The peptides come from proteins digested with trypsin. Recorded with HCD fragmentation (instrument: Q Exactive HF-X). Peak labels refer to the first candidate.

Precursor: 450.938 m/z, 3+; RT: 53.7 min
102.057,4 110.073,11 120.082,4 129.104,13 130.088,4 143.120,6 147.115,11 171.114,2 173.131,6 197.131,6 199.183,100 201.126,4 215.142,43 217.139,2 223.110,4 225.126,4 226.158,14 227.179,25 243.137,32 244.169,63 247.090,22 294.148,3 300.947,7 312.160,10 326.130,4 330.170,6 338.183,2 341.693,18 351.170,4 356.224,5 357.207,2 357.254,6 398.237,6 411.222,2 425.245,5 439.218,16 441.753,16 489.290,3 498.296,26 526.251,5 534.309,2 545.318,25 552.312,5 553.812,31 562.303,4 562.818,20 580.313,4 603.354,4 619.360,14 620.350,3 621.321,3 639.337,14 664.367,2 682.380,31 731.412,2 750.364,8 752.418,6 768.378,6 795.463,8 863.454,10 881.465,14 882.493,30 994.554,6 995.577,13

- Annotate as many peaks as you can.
  immonium E: 102.06
immonium H: 110.07
y1-H2O: 129.10
y1-NH3: 130.09
y1: 147.12
int. LS-CO: 173.13
a2: 199.18
int. LS: 201.13
int. LE-CO: 215.14
int. LE-H2O: 225.13
y2-H2O: 226.16
b2: 227.18
int. LE: 243.14
y2: 244.17
int. ELS-H2O: 312.16
int. HGM: 326.13
int. ELS: 330.17
y6(2+): 341.69
b3: 356.22
y3: 357.25
y7(2+): 398.24
int. IHGM: 439.22
y8(2+): 441.75
y9-H2O(2+): 489.29
y9(2+): 498.30
y5: 545.32
y10-H2O(2+): 553.81
y10(2+): 562.82
y11(2+): 619.36
y6: 682.38
y7: 795.46
y8: 882.49
b9: 994.55
y9: 995.58

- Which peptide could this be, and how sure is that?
  LLELSIHGMLPK - 0.99

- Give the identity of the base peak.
  Ion a2 is the peak at m/z 199.183: the first 2 residues (LL), charge 1+, minus CO.

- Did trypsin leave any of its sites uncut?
  The peptide contains none.

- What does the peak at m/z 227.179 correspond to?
  The annotation at m/z 227.179 is b2, which stands for the first 2 residues (LL), charge 1+.

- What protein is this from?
  Large ribosomal subunit protein uL13 (rplM, A0AB35G044, Leuconostoc gelidum), residues 101 to 112 (other genes whose proteins hold it: 1).